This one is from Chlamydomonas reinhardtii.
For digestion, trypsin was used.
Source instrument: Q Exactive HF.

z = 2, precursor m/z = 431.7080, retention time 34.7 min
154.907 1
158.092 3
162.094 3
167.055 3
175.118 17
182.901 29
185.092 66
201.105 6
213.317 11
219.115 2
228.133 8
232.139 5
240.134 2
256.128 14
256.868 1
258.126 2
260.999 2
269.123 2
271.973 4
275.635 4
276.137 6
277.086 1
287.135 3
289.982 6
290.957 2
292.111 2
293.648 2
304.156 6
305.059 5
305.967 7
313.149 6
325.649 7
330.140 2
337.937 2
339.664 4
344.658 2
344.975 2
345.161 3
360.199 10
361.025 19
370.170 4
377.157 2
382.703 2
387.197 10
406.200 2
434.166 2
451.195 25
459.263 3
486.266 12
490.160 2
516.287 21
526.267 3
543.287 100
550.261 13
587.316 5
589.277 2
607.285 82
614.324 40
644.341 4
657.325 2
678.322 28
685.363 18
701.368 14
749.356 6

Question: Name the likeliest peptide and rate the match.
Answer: [+42.0106]-AAAGVM[+15.9949]ER (99%)

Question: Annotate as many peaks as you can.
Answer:
158.092	y1-NH3
175.118	y1
185.092	b2
228.133	a3
256.128	b3
275.635	y4++
277.086	internal M[+15.9949]E
287.135	y2-NH3
313.149	b4
339.664	y6++
387.197	y3-CH4SO
434.166	y3-NH3
451.195	y3
486.266	y4-CH4SO
543.287	y5-CH4SO
550.261	y4
589.277	y5-H2O
607.285	y5
614.324	y6-CH4SO
678.322	y6
685.363	y7-CH4SO
749.356	y7

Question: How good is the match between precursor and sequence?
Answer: With a calculated m/z of 431.7080, the error comes to 0.0 ppm.